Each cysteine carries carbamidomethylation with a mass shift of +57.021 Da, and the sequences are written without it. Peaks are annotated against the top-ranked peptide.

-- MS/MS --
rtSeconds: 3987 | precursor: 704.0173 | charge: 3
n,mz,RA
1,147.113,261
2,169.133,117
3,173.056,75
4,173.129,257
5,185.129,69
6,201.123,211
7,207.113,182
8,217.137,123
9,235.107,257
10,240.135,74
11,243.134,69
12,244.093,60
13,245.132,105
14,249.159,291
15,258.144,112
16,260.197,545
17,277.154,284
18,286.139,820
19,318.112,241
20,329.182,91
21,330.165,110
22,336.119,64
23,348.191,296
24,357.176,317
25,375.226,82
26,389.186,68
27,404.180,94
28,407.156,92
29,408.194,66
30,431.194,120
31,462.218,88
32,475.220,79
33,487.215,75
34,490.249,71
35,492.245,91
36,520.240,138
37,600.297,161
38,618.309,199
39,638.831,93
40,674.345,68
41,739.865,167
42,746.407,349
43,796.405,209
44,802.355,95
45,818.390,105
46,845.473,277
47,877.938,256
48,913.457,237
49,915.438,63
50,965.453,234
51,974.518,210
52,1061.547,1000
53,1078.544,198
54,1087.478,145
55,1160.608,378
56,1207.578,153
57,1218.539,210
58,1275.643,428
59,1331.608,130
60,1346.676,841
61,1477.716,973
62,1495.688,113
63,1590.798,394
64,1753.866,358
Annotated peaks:
147.113: y1 +K
260.197: y2 +I
375.226: y3 +D
490.249: y4 +D
618.309: y5 +Q
746.407: y6 +K
845.473: y7 +V
974.518: y8 +E
1061.547: y9 +S
1160.608: y10 +V
1275.643: y11 +D
1346.676: y12 +A
1477.716: y13 +M
1590.798: y14 +L
1753.866: y15 +Y
173.056: b2 +GD
286.139: b3 +I
357.176: b4 +A
520.240: b5 +Y
600.297: y5-H2O
258.144: a3
329.182: a4
492.245: a5
185.129: internal-IA
207.113: internal-AY-CO
217.137: internal-LM-CO
235.107: internal-AY
244.093: internal-QD
245.132: internal-LM
249.159: internal-YL-CO
277.154: internal-YL
318.112: internal-MAD
348.191: internal-IAY
408.194: internal-YLM
431.194: internal-LMAD
487.215: internal-KQDD
Suggested sequence: GDIAYLMADVSEVKQDDIK [99%]
Chemical formula: C91H148N22O33S; Calculated mass: 2109.0300 Da; Mass error: +0.0 ppm; Share of listed intensity explained: 73%; Backbone bonds with an ion: 17 of 18; Protein: 2-oxoglutarate reductase (SMACR_04507, A0A8S8ZX46); Location: 429-447
Probable second peptide in the scan: SLELFNEIAEDK, 2+, precursor 704.35. Ions: b2 201.123, b3 330.165, y4 462.218, y7 818.390, y8 965.453, y9 1078.544, y10 1207.578

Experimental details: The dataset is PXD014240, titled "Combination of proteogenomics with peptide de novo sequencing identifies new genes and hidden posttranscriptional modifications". The sample comes from Sordaria macrospora. Experimental condition: strain: R19027 (wild type); genotype: wild type; genome: PRJNA391581; material: mycelium; time: 7 days; medium: BMM liquid medium; method: trypsin digestion, pH 8. The proteins underwent trypsin digestion.